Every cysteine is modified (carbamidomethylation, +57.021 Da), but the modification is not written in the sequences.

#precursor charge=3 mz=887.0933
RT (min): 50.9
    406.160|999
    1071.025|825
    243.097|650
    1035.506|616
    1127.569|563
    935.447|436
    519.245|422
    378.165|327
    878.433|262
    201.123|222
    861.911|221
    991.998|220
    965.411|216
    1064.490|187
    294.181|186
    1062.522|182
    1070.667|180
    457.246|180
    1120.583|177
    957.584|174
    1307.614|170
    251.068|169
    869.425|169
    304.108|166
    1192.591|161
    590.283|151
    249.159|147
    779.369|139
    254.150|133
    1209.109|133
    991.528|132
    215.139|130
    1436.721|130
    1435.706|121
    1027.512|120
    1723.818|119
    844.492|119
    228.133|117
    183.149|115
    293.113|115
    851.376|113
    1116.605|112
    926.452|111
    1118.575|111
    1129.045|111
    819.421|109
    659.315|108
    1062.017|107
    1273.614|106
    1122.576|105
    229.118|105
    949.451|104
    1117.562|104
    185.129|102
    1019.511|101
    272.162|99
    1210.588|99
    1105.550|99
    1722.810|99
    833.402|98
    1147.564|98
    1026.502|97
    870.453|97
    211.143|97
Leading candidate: (+42.01)-AEYLASIFGTEKDKVNCSFYFK [0.99]
Mods: acetylation on the N-terminus
Explained intensity: 70%
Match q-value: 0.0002
Order not fixed by the main ion series: T10-E11, C17-F19, F21-K22
Annotated peaks: int LA = 185.129, int SI = 201.123, b2 = 243.097, int LAS-H2O = 254.150, int LAS = 272.162, int EY = 293.113, y2 = 294.181, a3 = 378.165, b3 = 406.160, y3 = 457.246, b4 = 519.245, b5 = 590.283, y13^2 = 833.402, y6 = 851.376, y14^2 = 861.911, y15-H2O^2 = 926.452, y15^2 = 935.447, y7 = 965.411, y16^2 = 991.998, y17-H2O^2 = 1026.502, y17^2 = 1035.506, y18-H2O^2 = 1062.017, y18-NH3^2 = 1062.522, y8 = 1064.490, y18^2 = 1071.025, y19-H2O^2 = 1118.575, y19^2 = 1127.569, y9 = 1192.591, y20^2 = 1209.109, y21^2 = 1273.614, y10 = 1307.614, y11 = 1435.706, y11+i = 1436.721, y14 = 1722.810, y14+i = 1723.818

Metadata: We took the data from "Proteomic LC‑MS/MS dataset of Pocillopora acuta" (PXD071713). Taxon: Pocillopora acuta. Protease used: trypsin. Spectra were acquired by HCD fragmentation; the instrument was Q Exactive HF.